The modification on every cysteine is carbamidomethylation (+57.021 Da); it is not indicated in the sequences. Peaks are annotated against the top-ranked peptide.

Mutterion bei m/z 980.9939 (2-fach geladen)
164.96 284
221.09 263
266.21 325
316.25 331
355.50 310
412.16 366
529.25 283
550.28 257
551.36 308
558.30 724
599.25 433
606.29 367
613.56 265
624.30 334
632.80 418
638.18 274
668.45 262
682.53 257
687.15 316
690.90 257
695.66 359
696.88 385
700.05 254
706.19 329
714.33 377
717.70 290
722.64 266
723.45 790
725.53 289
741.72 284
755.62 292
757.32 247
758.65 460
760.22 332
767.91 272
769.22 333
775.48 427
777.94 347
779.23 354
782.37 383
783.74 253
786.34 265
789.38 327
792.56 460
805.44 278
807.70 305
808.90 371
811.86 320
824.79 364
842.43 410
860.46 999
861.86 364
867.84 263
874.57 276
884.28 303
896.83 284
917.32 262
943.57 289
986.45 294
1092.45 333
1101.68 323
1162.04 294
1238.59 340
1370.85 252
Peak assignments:
y4: 412.16
y8: 860.46
y11: 1238.59
b6: 624.30
b7: 723.45
b10: 1101.68
b10++: 551.36
b14++: 775.48
y2-H2O: 266.21
y8-H2O: 842.43
b6-H2O: 606.29
Best candidate: INATSHVIQHPMYGAGHK (prob. 90%)
Modifications: none; Elemental formula: C86H133N27O24S; Precursor error: -0.3 ppm; Matched intensity: 23%; Backbone bonds with an ion: 4 of 17; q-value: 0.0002; Protein: Dual E2 ubiquitin-conjugating enzyme/E3 ubiquitin-protein ligase BIRC6 (BIRC6, Q9NR09)

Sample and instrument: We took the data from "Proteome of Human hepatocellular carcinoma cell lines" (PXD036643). The specimen is from Homo sapiens. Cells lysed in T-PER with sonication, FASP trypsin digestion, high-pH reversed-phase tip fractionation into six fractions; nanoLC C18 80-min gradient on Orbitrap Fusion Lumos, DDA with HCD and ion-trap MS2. The sample: run type: fraction series; strain: HCCLM3; material: cultured cells; health: hepatocellular carcinoma; medium: DMEM with 10% fetal bovine serum; extract: whole-cell lysate tryptic peptides, high-pH reversed-phase fractionated; fraction: 5. Peptides were produced with trypsin as the protease. Fragment ions were generated by HCD. Fragment tolerance: 0.5 m/z.